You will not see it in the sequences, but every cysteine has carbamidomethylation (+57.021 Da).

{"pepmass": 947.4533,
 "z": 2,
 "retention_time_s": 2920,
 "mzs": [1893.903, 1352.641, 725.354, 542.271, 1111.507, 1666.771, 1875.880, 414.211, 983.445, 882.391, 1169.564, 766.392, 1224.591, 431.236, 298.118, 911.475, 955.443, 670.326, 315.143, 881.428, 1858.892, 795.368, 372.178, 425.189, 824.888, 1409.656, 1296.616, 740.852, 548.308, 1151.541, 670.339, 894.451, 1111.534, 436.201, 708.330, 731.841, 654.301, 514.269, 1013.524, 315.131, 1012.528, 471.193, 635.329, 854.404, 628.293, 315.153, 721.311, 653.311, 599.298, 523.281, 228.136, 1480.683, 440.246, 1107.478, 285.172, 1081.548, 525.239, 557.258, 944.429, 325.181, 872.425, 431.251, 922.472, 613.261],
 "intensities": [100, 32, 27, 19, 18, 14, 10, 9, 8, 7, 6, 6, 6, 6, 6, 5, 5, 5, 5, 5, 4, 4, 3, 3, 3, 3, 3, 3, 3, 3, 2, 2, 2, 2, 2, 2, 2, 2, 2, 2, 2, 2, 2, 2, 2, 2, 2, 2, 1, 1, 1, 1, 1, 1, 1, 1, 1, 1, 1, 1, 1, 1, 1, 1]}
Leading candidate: LEELNALQTSCSSSINK
Certainty: 0.99
Modified residues: only the fixed ones; Elemental formula: C77H132N22O31S; Error: -12.1 ppm; Matched intensity: 20%; Taxon: Bos taurus; Residues the ladder does not order: L1-E3, S13-K17
Fragment matches: 548.308 = y5, 635.329 = y6, 795.368 = y7, 882.391 = y8, 983.445 = y9, 1111.507 = y10, 1224.591 = y11, 1409.656 = y13, 372.178 = b3, 599.298 = b5, 670.339 = b6, 911.475 = b8, 1012.528 = b9, 653.311 = b6-NH3, 766.392 = b7-NH3, 894.451 = b8-NH3, 1081.548 = b10-H2O, 1013.524 = b9 M+1

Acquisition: This one is from Bos taurus. The sample: material: pool of 4 embryos; time: 4-6 cell stage. Protease for the digest: trypsin. Instrument | timsTOF.